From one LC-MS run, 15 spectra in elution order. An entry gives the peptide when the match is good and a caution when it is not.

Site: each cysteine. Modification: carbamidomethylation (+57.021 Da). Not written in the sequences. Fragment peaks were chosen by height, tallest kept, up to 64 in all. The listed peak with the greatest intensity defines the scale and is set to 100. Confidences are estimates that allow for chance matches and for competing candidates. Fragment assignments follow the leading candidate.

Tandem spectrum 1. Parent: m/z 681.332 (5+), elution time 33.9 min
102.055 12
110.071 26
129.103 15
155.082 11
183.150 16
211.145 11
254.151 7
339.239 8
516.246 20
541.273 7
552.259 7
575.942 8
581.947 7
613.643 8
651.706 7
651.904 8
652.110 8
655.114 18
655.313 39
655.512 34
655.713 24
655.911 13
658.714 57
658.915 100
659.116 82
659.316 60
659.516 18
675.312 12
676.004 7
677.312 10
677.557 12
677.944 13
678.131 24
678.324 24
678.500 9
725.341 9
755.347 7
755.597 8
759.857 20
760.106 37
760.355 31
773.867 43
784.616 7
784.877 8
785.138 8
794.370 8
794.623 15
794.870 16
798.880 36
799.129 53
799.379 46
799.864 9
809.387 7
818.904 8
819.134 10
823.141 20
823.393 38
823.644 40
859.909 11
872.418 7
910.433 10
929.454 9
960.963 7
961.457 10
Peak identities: y4 541.273, y8 961.457, y13^2+ 725.341, y14^2+ 773.867, y14^3+ 516.246, y15^2+ 809.387, y16^2+ 859.909, y17^2+ 910.433, y18^2+ 960.963, y32^5+ 658.714, b2 211.145, y1-H2O 129.103, a2 183.150, Imm-E 102.055, Imm-H 110.071, y32^5+ iso1 658.915, y32^5+ iso2 659.116, y32^5+ iso3 659.316
Peptide call: LPGVGGGNNNKEHAHTTTAPTTATNHPADQHEK
Estimated probability: 0.90
Other possibilities: none close
Measured neutral mass: 3401.624 Da

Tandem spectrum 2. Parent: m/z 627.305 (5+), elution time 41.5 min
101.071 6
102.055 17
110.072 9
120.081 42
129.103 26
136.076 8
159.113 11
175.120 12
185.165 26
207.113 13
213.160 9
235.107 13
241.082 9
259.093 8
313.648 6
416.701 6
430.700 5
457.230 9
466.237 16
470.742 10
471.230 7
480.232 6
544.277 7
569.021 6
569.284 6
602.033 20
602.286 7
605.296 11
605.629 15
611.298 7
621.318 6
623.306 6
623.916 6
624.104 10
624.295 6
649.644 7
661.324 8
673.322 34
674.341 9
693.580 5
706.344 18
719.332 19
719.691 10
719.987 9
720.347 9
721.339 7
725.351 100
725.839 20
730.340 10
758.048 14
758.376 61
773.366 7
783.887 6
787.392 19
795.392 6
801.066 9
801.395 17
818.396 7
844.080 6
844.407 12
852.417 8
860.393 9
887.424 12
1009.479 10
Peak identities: y8 860.393, y8^2+ 430.700, y9^2+ 480.232, y11^2+ 611.298, b4 457.230, y1-H2O 129.103, y9-H2O^2+ 471.230, b12-H2O^2+ 673.322, Imm-Q 101.071, Imm-E 102.055, Imm-Y 136.076
Peptide call: DLEVRNPNAEQPTSSVSSVYVDAVEPSDK
Estimated probability: 0.60
Other possibilities: none close
Measured neutral mass: 3131.489 Da

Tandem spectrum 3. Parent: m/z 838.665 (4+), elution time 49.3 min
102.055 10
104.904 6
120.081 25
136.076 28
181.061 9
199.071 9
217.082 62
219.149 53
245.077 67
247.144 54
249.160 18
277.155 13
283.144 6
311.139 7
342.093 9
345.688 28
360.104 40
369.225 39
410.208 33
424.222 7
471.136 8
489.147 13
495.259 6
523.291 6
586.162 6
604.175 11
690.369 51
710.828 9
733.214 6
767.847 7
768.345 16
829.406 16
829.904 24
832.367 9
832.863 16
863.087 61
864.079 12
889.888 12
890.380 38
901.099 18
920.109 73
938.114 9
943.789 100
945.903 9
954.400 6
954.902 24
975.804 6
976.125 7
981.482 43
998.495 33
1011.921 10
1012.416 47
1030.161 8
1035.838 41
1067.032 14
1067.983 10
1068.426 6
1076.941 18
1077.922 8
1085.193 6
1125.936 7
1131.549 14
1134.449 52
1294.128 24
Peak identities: y17^2+ 998.495, y18^2+ 1067.032, y19^2+ 1131.549, y22^2+ 1294.128, y22^3+ 863.087, y23^3+ 901.099, y24^3+ 920.109, y25^3+ 943.789, y26^3+ 981.482, y27^3+ 1035.838, b2 247.144, b3 410.208, b4 523.291, a2 219.149, int(YL-CO) 249.160, int(YL) 277.155, int(FY-CO) 283.144, int(FY) 311.139, int(FYL) 424.222, int(FYLA) 495.259, Imm-E 102.055, Imm-F 120.081, Imm-Y 136.076
Peptide call: VFYLAGNPDIEHPETMQQQQQQKSHGGRK
Estimated probability: 0.90
Other possibilities: none close
Measured neutral mass: 3350.631 Da

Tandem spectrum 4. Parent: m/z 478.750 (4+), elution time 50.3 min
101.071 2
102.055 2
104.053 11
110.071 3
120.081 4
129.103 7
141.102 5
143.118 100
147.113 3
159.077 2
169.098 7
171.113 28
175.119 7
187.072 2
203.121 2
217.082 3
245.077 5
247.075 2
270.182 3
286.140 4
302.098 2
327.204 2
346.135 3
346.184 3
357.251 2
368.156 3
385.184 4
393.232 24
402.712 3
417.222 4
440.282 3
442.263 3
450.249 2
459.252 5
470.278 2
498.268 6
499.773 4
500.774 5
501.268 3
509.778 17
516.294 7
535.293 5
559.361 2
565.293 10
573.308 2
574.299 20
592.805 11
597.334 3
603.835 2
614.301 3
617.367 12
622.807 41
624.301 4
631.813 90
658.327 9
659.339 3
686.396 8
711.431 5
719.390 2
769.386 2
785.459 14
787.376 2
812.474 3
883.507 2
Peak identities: y1 175.119, y6 711.431, y7 812.474, y8 883.507, y8^2+ 442.263, y9^2+ 499.773, y10^2+ 535.293, y11^2+ 592.805, y12^2+ 658.327, b5 385.184, b6 498.268, b7 597.334, b5-NH3 368.156, a1 101.071, Imm-M 104.053, Imm-H 110.071
Peptide call: QAGGAIVMDADATSALHKR
Estimated probability: 0.90
Other possibilities: none close
Measured neutral mass: 1910.971 Da

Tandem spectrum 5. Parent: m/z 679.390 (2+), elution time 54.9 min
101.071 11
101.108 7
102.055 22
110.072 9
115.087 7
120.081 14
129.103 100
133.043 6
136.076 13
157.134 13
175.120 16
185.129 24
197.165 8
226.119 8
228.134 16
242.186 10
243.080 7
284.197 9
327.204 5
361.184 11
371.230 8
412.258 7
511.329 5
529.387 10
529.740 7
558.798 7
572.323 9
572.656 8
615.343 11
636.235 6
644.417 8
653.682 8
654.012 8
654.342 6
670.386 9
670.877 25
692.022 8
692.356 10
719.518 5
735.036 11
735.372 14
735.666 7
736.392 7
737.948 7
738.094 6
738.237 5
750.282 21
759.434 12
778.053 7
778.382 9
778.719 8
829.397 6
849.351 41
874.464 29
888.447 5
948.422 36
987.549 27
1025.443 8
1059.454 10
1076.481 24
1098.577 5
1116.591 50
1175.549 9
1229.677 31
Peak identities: y1 175.120, y4 529.387, y5 644.417, y6 759.434, y7 874.464, y8 987.549, y9 1116.591, y9^2+ 558.798, y10 1229.677, y10^2+ 615.343, b2 242.186, b3 371.230, b7 829.397, y9-H2O 1098.577, a1 101.108, precursor-H2O^2+ 670.386, precursor-NH3^2+ 670.877, Imm-E 102.055
Peptide call: KLEIDDDLKLR
Estimated probability: 0.99
Other possibilities: none close
Measured neutral mass: 1356.765 Da

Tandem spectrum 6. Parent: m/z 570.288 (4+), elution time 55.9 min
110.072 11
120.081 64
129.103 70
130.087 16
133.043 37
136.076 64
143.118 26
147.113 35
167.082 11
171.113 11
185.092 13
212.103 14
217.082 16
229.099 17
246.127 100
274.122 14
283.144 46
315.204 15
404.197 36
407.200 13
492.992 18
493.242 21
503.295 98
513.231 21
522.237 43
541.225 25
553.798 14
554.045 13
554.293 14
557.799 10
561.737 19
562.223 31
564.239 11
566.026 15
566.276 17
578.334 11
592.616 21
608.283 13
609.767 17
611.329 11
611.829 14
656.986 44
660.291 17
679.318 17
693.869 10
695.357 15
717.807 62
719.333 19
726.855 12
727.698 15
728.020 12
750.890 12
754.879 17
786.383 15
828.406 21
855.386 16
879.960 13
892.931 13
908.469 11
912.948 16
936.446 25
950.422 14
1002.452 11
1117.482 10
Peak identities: y1 147.113, y9^2+ 557.799, y13^2+ 750.890, b6 608.283, b7 679.318, y1-H2O 129.103, y1-NH3 130.087, Imm-H 110.072
Peptide call: HAVENGAVAVSEPELKEWGQK
Estimated probability: 0.90
Other possibilities: none close
Measured neutral mass: 2277.123 Da
Likely also present: CLDTTDFCYKPCK (3+), giving b2 274.122, y3 404.197, y5 695.357, y6 855.386, y7 1002.452, y8 1117.482

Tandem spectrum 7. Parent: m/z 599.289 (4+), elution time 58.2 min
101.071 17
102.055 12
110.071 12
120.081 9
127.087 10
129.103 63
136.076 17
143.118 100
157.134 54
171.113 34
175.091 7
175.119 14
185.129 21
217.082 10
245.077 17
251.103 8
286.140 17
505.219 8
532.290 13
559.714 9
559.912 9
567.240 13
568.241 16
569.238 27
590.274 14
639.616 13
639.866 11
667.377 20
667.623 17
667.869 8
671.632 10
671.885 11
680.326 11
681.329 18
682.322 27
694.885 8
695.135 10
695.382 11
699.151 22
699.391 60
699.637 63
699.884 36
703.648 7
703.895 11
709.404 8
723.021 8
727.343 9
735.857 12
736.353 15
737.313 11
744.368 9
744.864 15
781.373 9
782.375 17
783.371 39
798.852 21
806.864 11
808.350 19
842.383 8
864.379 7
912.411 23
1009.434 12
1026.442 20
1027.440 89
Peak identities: y12^2+ 680.326, y13^2+ 744.368, b7 737.313, b8 808.350, y1-H2O 129.103, y13-NH3^2+ 735.857, b14-NH3^2+ 744.864, Imm-Q 101.071, Imm-H 110.071, Imm-Y 136.076, y13-NH3^2+ iso1 736.353
Peptide call: SKDYAGDAVQNIKDYANDAAHK
Estimated probability: 0.60
Other possibilities: none close
Measured neutral mass: 2393.127 Da

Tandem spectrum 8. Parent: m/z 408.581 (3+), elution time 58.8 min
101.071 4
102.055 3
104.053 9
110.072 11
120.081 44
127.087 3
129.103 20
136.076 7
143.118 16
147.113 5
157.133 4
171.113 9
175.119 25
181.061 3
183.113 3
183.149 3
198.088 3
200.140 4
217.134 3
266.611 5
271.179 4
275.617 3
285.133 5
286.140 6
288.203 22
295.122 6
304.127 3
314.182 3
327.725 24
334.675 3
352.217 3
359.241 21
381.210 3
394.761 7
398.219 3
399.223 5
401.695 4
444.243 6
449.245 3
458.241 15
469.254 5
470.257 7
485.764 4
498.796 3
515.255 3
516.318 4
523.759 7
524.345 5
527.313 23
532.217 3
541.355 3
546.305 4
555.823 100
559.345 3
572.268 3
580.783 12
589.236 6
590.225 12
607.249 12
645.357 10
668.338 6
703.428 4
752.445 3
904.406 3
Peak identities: y1 175.119, y4 541.355, y4^2+ 271.179, y5^2+ 327.725, y10^2+ 527.313, y11^2+ 555.823, b2 171.113, y6-NH3 752.445, a2 143.118, a3 200.140, int(GLD) 286.140, int(GLDL) 399.223
Peptide call: IGGGGLDLPLRR
Estimated probability: 0.99
Other possibilities: none close
Measured neutral mass: 1222.721 Da

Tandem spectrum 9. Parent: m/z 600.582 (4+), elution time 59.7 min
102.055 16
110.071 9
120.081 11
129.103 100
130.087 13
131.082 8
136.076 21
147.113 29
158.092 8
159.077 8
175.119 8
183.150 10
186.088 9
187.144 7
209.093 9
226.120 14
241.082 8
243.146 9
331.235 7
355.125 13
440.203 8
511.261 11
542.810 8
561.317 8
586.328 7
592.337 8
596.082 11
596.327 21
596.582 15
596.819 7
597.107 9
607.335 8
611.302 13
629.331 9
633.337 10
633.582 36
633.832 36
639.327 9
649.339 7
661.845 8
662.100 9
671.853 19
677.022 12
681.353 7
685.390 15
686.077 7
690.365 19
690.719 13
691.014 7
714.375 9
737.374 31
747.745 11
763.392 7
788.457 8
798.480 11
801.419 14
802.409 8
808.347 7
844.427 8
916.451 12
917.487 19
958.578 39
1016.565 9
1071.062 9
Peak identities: y1 147.113, y3 331.235, y11^2+ 542.810, y12^2+ 607.335, y13^2+ 671.853, y14^2+ 737.374, y15^2+ 801.419, y21^3+ 747.745, b2 159.077, b6 586.328, b7 685.390, b8 798.480, b20^3+ 690.365, y1-H2O 129.103, y1-NH3 130.087, b12-H2O^2+ 649.339, a2 131.082, precursor-H2O^4+ 596.082, precursor-NH3^4+ 596.327, int(PGA) 226.120, Imm-E 102.055, precursor-NH3^4+ iso1 596.582
Peptide call: GTGEKLVIKMEESRPGAVADALK
Estimated probability: 0.90
Other possibilities: none close
Measured neutral mass: 2398.299 Da

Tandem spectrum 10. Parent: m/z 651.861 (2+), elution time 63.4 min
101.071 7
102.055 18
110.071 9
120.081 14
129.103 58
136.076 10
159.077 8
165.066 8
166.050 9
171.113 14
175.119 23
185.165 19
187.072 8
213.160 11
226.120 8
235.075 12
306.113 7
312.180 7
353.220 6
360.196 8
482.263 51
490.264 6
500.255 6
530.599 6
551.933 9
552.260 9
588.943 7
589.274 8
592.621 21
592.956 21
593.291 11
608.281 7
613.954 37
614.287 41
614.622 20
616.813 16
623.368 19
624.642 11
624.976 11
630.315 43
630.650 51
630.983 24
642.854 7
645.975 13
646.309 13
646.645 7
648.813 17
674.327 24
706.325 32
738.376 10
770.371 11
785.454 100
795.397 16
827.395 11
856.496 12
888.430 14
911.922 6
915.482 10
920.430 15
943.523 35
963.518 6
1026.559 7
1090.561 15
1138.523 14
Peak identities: y1 175.119, y7 785.454, y8 856.496, y9 943.523, y10 1090.561, b2 213.160, b3 360.196, y10-CH4SO 1026.559, b5-H2O 500.255, a2 185.165, precursor-H2O^2+ 642.854, int(M[Oxidation]SA) 306.113, Imm-E 102.055
Peptide call: VLM[Oxidation]SAPLSAELR
Estimated probability: 0.90
Other possibilities: none close
Measured neutral mass: 1301.707 Da

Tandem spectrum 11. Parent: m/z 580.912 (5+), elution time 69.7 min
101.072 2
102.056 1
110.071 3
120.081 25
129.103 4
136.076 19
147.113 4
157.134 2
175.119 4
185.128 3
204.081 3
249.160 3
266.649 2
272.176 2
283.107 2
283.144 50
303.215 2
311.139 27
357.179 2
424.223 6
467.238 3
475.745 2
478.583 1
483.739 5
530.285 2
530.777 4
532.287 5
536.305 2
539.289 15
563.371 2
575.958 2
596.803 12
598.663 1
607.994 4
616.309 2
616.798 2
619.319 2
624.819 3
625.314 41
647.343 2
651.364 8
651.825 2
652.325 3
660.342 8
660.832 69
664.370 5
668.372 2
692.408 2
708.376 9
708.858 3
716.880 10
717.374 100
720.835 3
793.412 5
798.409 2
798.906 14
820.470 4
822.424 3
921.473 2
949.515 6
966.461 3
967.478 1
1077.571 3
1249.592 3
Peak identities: y1 175.119, y2 272.176, y4 532.287, y4^2+ 266.649, y5 619.319, y8 966.461, y8^2+ 483.739, b17^3+ 607.994, a2 204.081, Imm-H 110.071, Imm-Y 136.076
Peptide call: CAGVTVSKLTLNRNGLHLPSYSPYPR
Estimated probability: 0.60
Other possibilities: none close
Measured neutral mass: 2899.524 Da
Likely also present: RFYLAGNQEQEFLK (3+), giving y1 147.113, b3 467.238, y4 536.305, b5 651.364, y5 664.370, y6 793.412, b7 822.424, y7 921.473

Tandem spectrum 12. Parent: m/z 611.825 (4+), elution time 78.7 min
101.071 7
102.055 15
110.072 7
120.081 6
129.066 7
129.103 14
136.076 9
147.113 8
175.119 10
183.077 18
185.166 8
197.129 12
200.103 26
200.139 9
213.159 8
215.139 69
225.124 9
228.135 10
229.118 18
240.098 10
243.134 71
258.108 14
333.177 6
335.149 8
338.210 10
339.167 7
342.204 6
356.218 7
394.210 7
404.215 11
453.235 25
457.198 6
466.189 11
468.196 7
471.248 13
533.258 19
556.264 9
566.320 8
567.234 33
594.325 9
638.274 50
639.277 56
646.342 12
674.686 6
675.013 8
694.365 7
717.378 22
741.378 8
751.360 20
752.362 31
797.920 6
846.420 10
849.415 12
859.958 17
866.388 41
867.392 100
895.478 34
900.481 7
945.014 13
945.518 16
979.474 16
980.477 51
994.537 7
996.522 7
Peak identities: y1 147.113, y3 333.177, y4 404.215, y5 533.258, y6 646.342, y7 717.378, y8 846.420, y16^2+ 859.958, y17^2+ 895.478, y18^2+ 945.014, y19^2+ 994.537, b2 200.103, y1-H2O 129.103, y9-H2O^2+ 471.248, b2-NH3 183.077, int(VAG) 228.135, int(EAG-H2O) 240.098, int(EAG) 258.108, Imm-Q 101.071, Imm-E 102.055, Imm-H 110.072, y18^2+ iso1 945.518
Peptide call: AQEQVVAGTLHHLTLEAIEAGEK
Estimated probability: 0.99
Other possibilities: none close
Measured neutral mass: 2443.271 Da
Likely also present: ELINLATMCR (2+), giving y1 175.119, b2 243.134, y2 335.149, b3 356.218, y3 466.189, y4 567.234, y5 638.274, y6 751.360

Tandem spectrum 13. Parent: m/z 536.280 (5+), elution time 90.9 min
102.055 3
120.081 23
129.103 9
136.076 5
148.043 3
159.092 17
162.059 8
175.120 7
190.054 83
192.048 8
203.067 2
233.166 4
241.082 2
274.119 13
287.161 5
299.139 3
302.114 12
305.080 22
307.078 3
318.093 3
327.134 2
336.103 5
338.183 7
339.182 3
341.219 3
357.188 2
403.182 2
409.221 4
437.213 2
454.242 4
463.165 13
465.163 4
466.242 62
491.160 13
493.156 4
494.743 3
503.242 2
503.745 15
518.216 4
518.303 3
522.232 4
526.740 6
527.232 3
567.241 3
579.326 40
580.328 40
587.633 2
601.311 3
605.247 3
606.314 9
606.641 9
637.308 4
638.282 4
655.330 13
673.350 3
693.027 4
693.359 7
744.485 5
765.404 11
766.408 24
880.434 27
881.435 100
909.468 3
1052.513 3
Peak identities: y1 175.120, y5 637.308, y6 765.404, y15^3+ 606.314, y16^3+ 655.330, y17^3+ 693.027, b3 357.188, b4 454.242, b5 601.311, b3-H2O 339.182, b4-NH3 437.213, b9-NH3^2+ 494.743, Imm-E 102.055, Imm-F 120.081, Imm-Y 136.076, y17^3+ iso1 693.359
Peptide call: NKNPFLFGSNRFETLFKNQYGR
Estimated probability: 0.90
Other possibilities: none close
Measured neutral mass: 2676.364 Da

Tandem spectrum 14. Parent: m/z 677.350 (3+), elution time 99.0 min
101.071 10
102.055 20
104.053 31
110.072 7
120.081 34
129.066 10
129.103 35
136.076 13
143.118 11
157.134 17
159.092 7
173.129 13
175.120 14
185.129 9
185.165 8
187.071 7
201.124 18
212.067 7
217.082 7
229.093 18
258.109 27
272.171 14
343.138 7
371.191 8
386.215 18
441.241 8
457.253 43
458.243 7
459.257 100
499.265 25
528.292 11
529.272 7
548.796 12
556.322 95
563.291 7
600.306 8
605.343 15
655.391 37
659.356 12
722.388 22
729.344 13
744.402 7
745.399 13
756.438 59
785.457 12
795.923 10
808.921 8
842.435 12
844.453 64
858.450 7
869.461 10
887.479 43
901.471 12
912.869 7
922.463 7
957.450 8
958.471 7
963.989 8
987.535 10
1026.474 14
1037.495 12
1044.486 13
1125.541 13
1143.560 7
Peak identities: y1 175.120, y2 272.171, y3 386.215, y4 457.253, y5 556.322, y6 655.391, y7 756.438, y8 887.479, b2 129.066, b3 258.109, b4 371.191, b7 600.306, b8 729.344, b9 842.435, b10 957.450, b11 1044.486, b12 1143.560, y8-H2O 869.461, y10-H2O^2+ 528.292, b11-H2O 1026.474, b12-H2O 1125.541, a2 101.071, int(LS-CO) 173.129, int(GE) 187.071, int(LS) 201.124, Imm-E 102.055, Imm-M 104.053
Peptide call: AGELSAAELDSVMTVVANPR
Estimated probability: 0.99
Other possibilities: none close
Measured neutral mass: 2029.028 Da

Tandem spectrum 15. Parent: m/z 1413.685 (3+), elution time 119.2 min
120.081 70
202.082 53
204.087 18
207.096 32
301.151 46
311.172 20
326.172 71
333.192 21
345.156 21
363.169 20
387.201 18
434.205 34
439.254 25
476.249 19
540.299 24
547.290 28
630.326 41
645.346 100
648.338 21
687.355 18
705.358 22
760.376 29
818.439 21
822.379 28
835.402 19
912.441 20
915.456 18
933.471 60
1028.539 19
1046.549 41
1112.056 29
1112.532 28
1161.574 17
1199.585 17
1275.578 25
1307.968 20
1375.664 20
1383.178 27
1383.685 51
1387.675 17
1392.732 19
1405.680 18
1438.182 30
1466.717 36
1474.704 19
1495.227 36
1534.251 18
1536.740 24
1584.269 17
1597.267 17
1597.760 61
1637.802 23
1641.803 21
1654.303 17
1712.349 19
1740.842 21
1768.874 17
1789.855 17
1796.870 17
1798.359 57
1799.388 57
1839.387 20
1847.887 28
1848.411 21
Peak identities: y2 333.192, y4 547.290, y17 1789.855, y26^2+ 1383.178, y32^2+ 1740.842, b2 202.082, b3 301.151, b13 1474.704, Imm-F 120.081, y26^2+ iso1 1383.685
Peptide call: SNVFDPVSLDVWDPLEGFPFSTANAGESSAIANTRVDWK
Estimated probability: 0.60
Other possibilities: none close
Measured neutral mass: 4238.033 Da

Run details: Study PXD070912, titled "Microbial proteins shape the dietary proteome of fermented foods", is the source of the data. Metaproteomic survey of 17 fermented foods, each analysed in triplicate, to measure how much microbial protein contributes to the food proteome. This subset holds three tempeh runs. Bead-beating lysis in 5% SDS, S-Trap digestion with trypsin, 1 µg peptides on 75 cm PepMap C18 nanoLC, 140 min gradient, Orbitrap Exploris 480 DDA top-15. Experimental condition: material: tempeh; extract: SDS lysate, S-Trap tryptic peptides. The sample was digested using trypsin. Acquisition details: instrument Orbitrap Exploris 480, fragmentation HCD.